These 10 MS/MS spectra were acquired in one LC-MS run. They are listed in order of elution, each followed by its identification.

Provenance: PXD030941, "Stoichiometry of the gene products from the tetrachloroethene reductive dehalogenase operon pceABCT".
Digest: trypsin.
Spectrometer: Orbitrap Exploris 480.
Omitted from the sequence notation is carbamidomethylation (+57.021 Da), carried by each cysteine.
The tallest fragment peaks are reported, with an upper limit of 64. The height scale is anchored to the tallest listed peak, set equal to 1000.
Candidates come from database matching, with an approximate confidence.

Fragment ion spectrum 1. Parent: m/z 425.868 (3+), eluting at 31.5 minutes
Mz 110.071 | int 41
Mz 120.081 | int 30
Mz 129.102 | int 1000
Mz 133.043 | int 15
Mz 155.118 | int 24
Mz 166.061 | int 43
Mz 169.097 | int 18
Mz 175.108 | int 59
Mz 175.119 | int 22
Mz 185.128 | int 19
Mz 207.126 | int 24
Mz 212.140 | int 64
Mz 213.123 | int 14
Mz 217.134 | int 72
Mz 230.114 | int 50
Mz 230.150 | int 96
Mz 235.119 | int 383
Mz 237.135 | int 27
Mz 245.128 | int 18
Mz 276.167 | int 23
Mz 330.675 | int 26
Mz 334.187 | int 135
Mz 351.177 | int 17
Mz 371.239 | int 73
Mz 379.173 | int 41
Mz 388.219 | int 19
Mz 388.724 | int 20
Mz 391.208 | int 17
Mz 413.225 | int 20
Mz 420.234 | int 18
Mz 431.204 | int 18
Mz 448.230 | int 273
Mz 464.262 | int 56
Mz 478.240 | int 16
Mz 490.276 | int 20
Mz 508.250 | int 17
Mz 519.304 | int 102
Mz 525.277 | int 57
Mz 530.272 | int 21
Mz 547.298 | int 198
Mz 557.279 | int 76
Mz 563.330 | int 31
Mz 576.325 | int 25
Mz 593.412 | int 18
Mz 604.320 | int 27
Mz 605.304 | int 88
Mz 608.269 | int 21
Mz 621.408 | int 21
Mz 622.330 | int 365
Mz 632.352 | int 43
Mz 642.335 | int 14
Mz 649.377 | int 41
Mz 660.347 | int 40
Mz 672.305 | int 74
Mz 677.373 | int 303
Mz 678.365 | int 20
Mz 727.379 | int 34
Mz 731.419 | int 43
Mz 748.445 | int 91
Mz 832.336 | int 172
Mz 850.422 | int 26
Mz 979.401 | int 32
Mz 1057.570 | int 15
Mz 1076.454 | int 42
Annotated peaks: {"y1": 175.119, "y2": 276.167, "y3": 413.225, "y5": 557.279, "y6": 672.305, "y7": 832.336, "y8": 979.401, "y9": 1076.454, "Imm-H": 110.071, "Imm-F": 120.081, "Imm-C(cam)": 133.043}
Potential peptides:
1) KAPFCDGSHTR 0.90

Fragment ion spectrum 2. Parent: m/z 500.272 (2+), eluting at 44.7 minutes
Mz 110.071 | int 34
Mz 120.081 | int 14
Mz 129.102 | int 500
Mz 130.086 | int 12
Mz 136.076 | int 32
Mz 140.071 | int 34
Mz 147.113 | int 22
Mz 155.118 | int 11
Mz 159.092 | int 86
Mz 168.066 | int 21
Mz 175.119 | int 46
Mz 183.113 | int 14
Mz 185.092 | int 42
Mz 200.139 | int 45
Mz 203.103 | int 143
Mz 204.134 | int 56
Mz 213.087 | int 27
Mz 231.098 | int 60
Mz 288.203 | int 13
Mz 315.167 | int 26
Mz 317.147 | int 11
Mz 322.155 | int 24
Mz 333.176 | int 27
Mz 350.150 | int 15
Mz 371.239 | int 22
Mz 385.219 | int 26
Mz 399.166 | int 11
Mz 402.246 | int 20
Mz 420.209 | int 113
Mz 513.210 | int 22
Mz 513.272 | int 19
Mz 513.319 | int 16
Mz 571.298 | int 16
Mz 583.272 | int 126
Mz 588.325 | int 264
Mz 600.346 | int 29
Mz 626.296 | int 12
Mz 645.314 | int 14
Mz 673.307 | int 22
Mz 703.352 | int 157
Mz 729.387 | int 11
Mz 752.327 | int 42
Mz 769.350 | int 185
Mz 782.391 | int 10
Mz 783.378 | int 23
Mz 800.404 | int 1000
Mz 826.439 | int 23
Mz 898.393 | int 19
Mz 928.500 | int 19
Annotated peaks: {"y1": 175.119, "y2": 288.203, "y3": 402.246, "y4": 588.325, "y5": 703.352, "y6": 800.404, "y7": 928.500, "b2": 200.139, "y3-NH3": 385.219, "y4-NH3": 571.298, "y6-H2O": 782.391, "y6-NH3": 783.378, "b2-NH3": 183.113, "PD-CO internal": 185.092, "PD internal": 213.087, "PDW internal": 399.166, "PDWN internal": 513.210, "PDWNI internal": 626.296, "Imm-W": 159.092}
Potential peptides:
1) AKPDWNIR 0.99
Another precursor seems to contribute: TEWYSEGK [z=2] - y1 147.113, y2 204.134, b2 231.098, y3 333.176, y4 420.209, y5 583.272, y6 769.350, y7 898.393

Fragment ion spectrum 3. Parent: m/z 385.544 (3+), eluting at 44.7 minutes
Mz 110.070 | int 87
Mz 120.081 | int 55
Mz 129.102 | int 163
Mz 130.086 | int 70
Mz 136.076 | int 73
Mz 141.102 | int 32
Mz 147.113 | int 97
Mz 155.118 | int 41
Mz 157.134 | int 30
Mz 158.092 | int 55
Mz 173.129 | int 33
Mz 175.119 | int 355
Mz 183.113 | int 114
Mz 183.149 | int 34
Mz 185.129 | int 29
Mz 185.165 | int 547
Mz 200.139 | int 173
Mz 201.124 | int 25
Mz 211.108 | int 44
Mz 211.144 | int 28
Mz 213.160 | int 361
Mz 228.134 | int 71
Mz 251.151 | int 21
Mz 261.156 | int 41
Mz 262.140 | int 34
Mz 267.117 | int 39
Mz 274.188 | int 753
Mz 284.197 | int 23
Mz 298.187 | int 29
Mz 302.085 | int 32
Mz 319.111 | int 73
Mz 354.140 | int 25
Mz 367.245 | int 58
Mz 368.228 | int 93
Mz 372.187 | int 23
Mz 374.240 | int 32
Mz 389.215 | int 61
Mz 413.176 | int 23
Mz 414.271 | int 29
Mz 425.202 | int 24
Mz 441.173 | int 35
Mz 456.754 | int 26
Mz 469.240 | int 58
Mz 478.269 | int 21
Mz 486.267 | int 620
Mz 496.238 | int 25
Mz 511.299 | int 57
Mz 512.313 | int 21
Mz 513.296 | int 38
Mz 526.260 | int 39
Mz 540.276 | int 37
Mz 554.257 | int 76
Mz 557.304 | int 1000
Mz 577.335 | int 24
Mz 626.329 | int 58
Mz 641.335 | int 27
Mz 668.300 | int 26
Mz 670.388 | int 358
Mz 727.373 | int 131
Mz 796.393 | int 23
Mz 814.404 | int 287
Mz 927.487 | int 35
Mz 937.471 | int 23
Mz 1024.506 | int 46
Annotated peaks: {"y1": 147.113, "y2": 261.156, "y3": 374.240, "y4": 511.299, "y5": 626.329, "y6": 727.373, "y7": 814.404, "y8": 927.487, "b2": 228.134, "y1-H2O": 129.102, "y1-NH3": 130.086, "y7-H2O": 796.393, "y9-NH3": 1024.506, "b2-NH3": 211.108, "a2": 200.139, "Imm-H": 110.070}
Potential peptides:
1) LNLSTDHLNK 0.99

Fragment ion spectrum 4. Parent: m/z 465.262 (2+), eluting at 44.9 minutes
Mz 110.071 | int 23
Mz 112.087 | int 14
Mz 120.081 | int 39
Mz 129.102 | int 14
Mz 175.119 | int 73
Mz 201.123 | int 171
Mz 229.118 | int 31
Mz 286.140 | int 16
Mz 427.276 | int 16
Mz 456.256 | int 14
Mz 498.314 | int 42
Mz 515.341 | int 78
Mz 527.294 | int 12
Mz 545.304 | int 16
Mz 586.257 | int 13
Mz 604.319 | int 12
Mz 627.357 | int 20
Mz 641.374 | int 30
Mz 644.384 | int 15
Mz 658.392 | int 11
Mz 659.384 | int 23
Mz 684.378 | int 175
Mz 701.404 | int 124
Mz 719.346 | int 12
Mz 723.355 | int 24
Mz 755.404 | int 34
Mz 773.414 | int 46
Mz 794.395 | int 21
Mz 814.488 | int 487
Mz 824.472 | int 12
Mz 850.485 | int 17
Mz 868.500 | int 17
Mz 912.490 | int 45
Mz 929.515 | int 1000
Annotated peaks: {"y1": 175.119, "y4": 515.341, "y5": 644.384, "y6": 701.404, "y7": 814.488, "b2": 229.118, "b3": 286.140, "b7": 755.404, "y3-NH3": 427.276, "y4-NH3": 498.314, "y5-NH3": 627.357, "y6-NH3": 684.378, "a2": 201.123, "precursor-H2O^2+": 456.256, "precursor": 929.515, "Imm-R-NH3": 112.087}
Potential peptides:
1) DLGEALRR 0.99

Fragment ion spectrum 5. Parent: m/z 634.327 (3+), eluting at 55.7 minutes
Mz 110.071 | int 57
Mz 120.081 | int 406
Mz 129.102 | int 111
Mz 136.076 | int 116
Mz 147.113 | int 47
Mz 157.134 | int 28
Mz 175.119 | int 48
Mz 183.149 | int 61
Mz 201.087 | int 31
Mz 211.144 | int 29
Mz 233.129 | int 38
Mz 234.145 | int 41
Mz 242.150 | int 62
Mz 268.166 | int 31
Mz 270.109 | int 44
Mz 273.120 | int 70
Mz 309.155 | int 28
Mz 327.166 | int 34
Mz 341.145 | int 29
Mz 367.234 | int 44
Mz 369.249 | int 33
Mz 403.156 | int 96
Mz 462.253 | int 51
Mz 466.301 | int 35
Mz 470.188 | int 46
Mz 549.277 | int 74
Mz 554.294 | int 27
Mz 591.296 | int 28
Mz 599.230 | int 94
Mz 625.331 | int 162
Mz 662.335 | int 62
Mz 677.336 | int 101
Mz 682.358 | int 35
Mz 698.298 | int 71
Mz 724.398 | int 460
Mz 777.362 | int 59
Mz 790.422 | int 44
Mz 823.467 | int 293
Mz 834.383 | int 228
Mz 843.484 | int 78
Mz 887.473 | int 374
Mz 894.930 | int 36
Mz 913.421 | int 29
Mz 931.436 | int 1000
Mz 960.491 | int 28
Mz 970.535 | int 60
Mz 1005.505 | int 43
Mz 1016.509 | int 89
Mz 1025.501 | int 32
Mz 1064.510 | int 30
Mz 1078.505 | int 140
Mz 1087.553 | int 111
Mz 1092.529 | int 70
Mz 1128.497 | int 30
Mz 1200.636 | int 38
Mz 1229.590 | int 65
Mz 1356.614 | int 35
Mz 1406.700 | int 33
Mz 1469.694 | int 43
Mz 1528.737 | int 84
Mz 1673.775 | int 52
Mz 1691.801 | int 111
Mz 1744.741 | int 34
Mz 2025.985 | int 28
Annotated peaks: {"y1": 147.113, "y2": 234.145, "y4": 462.253, "y5": 591.296, "y6": 662.335, "y7": 777.362, "y8": 834.383, "y9": 931.436, "y10": 1078.505, "b6": 554.294, "b7": 625.331, "b8": 724.398, "b9": 823.467, "b10": 970.535, "y1-H2O": 129.102, "y9-H2O": 913.421, "b4-NH3": 341.145, "AE internal": 201.087, "PVA internal": 268.166, "PGD internal": 270.109, "PVAV internal": 367.234, "VAVV internal": 369.249, "PVAVV internal": 466.301, "PGDAE internal": 470.188, "PGDAEE internal": 599.230, "Imm-F": 120.081}
Potential peptides:
1) GDGKPVAVVFPGDAEEVSK 0.99

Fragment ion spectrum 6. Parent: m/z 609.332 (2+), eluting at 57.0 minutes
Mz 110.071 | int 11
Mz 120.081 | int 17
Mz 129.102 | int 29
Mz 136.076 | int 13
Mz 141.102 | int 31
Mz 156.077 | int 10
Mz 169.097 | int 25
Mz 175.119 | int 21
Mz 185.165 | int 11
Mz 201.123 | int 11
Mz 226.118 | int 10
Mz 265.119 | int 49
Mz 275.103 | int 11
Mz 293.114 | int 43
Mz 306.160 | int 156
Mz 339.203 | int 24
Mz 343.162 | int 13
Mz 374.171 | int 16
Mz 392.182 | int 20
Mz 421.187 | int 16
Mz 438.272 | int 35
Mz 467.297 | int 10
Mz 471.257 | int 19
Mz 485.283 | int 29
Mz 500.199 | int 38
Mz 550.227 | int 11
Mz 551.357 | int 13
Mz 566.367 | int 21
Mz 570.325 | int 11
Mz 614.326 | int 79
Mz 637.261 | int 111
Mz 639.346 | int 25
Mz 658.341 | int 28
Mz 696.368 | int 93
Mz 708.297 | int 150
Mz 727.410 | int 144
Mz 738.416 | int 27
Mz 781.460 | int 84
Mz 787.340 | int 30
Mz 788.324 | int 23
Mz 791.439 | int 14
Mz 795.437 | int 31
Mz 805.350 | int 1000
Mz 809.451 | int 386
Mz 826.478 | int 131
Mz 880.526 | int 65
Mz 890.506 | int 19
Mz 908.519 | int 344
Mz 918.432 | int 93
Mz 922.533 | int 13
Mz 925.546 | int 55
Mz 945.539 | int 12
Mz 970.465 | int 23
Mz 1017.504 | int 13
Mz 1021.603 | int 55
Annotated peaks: {"y1": 175.119, "y4": 485.283, "y5": 614.326, "y6": 727.410, "y7": 826.478, "y8": 925.546, "b2": 293.114, "b3": 392.182, "y7-NH3": 809.451, "y8-NH3": 908.519, "b2-H2O": 275.103, "b3-H2O": 374.171, "a2": 265.119, "Imm-Y": 136.076}
Potential peptides:
1) EYVVIEVNPR 0.99
Another precursor seems to contribute: LGGDKPAGLVLPASEDMR [z=3] - y2 306.160, b4 343.162, y3 421.187, b5 471.257, y4 550.227, y5 637.261, b7 639.346, b8 696.368, y6 708.297, y7 805.350, y8 918.432, y9 1017.504, b11 1021.603

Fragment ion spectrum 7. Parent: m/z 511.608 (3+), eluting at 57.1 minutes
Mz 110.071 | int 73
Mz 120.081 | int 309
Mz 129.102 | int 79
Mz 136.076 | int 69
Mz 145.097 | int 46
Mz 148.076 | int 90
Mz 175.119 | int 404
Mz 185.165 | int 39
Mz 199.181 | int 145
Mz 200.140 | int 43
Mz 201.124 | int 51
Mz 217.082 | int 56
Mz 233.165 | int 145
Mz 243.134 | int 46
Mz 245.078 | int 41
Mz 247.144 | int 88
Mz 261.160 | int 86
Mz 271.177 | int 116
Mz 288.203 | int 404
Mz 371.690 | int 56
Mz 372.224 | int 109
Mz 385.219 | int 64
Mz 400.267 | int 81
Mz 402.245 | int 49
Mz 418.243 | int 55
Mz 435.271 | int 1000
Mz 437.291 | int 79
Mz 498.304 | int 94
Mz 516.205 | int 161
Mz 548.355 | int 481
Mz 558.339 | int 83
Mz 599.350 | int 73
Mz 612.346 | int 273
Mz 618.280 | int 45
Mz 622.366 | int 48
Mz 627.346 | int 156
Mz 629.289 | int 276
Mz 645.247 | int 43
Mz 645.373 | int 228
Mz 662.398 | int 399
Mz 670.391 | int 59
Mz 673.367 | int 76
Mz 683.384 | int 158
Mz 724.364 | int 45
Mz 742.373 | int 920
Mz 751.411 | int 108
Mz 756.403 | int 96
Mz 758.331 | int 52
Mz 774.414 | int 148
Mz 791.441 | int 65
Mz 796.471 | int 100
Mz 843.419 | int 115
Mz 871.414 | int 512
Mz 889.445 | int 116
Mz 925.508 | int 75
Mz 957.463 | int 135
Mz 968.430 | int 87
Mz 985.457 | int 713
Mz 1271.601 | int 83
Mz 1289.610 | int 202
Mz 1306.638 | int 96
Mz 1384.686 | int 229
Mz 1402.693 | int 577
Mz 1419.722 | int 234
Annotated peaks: {"y1": 175.119, "y2": 288.203, "y3": 435.271, "y4": 548.355, "y5": 662.398, "y6": 791.441, "y10": 1306.638, "y11": 1419.722, "b4": 498.304, "b5": 627.346, "b6": 742.373, "b6^2+": 371.690, "b7": 871.414, "b8": 985.457, "y2-NH3": 271.177, "y3-NH3": 418.243, "y5-NH3": 645.373, "y6-NH3": 774.414, "y7-NH3": 889.445, "y10-NH3": 1289.610, "y11-NH3": 1402.693, "b6-H2O": 724.364, "b8-NH3": 968.430, "a2": 199.181, "a5": 599.350, "a7": 843.419, "a8": 957.463, "DE-CO internal": 217.082, "LF-CO internal": 233.165, "DE internal": 245.078, "LF internal": 261.160, "LRD internal": 385.219, "RDED internal": 516.205, "Imm-F": 120.081}
Potential peptides:
1) LLRDEDENLFIR 0.99

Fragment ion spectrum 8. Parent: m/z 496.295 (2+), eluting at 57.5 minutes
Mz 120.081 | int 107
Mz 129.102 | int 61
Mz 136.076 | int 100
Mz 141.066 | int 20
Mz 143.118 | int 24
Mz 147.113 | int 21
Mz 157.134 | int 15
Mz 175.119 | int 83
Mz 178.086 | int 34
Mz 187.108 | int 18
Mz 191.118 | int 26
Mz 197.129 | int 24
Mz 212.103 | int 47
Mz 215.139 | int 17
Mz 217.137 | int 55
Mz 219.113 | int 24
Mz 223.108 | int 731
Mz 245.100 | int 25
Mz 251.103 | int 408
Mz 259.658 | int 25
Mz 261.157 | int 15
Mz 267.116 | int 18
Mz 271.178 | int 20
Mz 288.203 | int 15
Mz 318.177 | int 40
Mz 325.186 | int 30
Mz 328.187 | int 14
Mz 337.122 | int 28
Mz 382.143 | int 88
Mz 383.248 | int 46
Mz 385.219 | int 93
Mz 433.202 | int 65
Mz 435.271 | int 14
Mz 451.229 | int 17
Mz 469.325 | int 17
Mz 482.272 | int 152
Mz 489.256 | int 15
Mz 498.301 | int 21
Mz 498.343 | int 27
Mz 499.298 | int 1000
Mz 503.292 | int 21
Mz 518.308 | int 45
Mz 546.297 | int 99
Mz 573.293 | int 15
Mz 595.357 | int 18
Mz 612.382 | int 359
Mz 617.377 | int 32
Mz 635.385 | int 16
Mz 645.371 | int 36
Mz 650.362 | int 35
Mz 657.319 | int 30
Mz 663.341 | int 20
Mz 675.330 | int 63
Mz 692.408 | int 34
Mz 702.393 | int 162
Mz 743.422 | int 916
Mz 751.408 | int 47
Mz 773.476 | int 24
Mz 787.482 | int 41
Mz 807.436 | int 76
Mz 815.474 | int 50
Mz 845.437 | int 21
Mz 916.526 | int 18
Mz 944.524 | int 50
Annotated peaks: {"y1": 147.113, "y7": 773.476, "b2": 219.113, "b5": 546.297, "b6": 645.371, "y1-H2O": 129.102, "y4-NH3^2+": 215.139, "a2": 191.118, "Imm-F": 120.081}
Potential peptides:
1) FADIVVVTK 0.90
Another precursor seems to contribute: FREIVGLEIDGNK [z=3] - y2 261.157, y3 318.177, y4 433.202, y6 675.330, b6 702.393, b7 815.474, y8 845.437, b8 944.524

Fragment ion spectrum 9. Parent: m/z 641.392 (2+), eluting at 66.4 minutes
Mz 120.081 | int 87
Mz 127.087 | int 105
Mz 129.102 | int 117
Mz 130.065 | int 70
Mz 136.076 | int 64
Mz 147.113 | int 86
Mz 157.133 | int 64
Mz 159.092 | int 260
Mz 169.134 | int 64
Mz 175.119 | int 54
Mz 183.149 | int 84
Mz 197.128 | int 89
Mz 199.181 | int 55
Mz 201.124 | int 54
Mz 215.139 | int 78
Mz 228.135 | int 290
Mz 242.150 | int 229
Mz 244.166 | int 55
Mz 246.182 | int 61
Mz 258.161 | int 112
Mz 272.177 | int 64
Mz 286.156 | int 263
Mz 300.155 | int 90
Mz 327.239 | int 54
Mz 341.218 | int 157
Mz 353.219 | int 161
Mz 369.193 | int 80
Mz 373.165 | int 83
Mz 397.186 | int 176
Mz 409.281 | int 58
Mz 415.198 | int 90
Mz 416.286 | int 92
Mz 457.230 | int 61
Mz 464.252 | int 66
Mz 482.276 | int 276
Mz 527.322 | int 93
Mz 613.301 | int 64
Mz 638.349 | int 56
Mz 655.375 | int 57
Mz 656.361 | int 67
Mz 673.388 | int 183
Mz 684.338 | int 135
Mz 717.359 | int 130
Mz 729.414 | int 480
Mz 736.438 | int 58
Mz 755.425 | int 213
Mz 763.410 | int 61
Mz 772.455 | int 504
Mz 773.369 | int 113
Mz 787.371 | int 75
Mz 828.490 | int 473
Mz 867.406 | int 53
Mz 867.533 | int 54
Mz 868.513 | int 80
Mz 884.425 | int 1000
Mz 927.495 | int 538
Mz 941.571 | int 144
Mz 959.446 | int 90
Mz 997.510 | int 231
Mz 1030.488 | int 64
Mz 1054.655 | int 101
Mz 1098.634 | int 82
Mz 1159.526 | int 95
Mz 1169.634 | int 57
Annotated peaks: {"y1": 147.113, "y4": 416.286, "y7": 729.414, "y8": 828.490, "y9": 941.571, "y10": 1054.655, "b2": 228.135, "b3": 341.218, "y1-H2O": 129.102}
Potential peptides:
1) LNLIVPESVGLK 0.99

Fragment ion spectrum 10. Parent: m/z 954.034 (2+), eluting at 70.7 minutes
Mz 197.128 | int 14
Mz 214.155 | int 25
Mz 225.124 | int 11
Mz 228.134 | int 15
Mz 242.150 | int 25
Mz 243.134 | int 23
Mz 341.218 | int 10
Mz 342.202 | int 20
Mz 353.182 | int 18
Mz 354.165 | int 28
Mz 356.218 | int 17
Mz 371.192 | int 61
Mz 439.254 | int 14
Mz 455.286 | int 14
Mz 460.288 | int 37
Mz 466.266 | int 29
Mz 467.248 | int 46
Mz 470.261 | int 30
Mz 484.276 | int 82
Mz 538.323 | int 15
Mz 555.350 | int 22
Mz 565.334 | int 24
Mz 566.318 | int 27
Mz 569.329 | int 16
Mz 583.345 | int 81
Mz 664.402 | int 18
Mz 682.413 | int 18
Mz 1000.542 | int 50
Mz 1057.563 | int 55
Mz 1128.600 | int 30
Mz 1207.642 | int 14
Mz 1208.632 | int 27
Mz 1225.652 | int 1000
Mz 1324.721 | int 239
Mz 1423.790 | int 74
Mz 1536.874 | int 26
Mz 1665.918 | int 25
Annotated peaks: {"y4": 460.288, "y10": 1000.542, "y11": 1057.563, "y12": 1128.600, "y13": 1225.652, "y14": 1324.721, "y15": 1423.790, "y16": 1536.874, "y17": 1665.918, "b2": 242.150, "b3": 371.192, "b4": 484.276, "b5": 583.345, "b6": 682.413, "y13-H2O": 1207.642, "y13-NH3": 1208.632, "b2-NH3": 225.124, "b3-H2O": 353.182, "b3-NH3": 354.165, "b4-H2O": 466.266, "b4-NH3": 467.248, "b5-H2O": 565.334, "b5-NH3": 566.318, "b6-H2O": 664.402, "a2": 214.155, "a5": 555.350, "VP internal": 197.128, "GGL internal": 228.134, "IE internal": 243.134, "ELV internal": 342.202, "IEL internal": 356.218, "IELV internal": 455.286}
Potential peptides:
1) QIELVVPAGPGGLTDLTAR 0.99